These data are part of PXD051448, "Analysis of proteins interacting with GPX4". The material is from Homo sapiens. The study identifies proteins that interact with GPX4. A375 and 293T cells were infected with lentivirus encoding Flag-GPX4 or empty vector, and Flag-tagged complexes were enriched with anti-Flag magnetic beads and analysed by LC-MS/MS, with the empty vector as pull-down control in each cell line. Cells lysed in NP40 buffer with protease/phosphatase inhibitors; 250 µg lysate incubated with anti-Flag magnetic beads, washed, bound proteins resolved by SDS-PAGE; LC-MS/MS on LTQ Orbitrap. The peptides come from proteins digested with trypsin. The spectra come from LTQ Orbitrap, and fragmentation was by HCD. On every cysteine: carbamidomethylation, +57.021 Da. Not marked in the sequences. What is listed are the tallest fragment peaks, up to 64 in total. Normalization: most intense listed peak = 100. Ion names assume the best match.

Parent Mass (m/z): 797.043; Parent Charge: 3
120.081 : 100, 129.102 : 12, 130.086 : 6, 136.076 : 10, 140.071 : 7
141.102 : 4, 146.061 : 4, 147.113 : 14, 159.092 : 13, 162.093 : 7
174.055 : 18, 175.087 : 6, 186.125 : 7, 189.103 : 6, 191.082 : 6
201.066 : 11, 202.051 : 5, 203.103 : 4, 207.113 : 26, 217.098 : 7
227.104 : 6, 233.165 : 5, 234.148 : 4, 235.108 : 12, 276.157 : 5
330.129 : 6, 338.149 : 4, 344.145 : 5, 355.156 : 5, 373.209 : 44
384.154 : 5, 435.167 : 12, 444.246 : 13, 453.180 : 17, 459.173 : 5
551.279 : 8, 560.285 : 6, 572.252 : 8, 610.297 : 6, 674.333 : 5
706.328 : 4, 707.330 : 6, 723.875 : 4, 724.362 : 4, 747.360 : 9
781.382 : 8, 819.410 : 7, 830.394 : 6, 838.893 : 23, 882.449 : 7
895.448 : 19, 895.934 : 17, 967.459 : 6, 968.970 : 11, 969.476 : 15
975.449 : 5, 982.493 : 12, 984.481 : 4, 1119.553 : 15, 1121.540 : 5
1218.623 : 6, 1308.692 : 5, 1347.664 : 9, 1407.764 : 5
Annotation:
mz,ion
120.08,F immonium
129.10,y1-H2O+
130.09,y1-NH3+
147.11,y1+
159.09,W immonium
207.11,a2+
217.10,b2-H2O+
227.10,int. PE
235.11,b2+
276.16,y2+
330.13,int. DDV
344.15,int. IDD
373.21,y3+
435.17,b3-H2O+
444.25,y4+
453.18,b3+
459.17,int. DDVE
551.28,y10-H2O++
560.29,y10++
674.33,y12++
723.88,y13++
781.38,y14++
830.39,y15-NH3++
838.89,y15++
895.45,y16++
968.97,y17++
969.48,y17++ M+1
982.49,y9+
1119.55,y10+
1121.54,y19++
1218.62,y11+
1347.66,y12+
ID: FSW[Dioxidation]FIDDVEVHTAQTHAPEK
Certainty: very likely, 90%
Modifications: dioxidation on W3 | Theoretical neutral mass: 2388.1022 Da | Backbone bonds with an ion: 15 of 19 | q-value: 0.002 | Neutral mass: 2388.107 Da | Order not fixed by the main ion series: T12-H16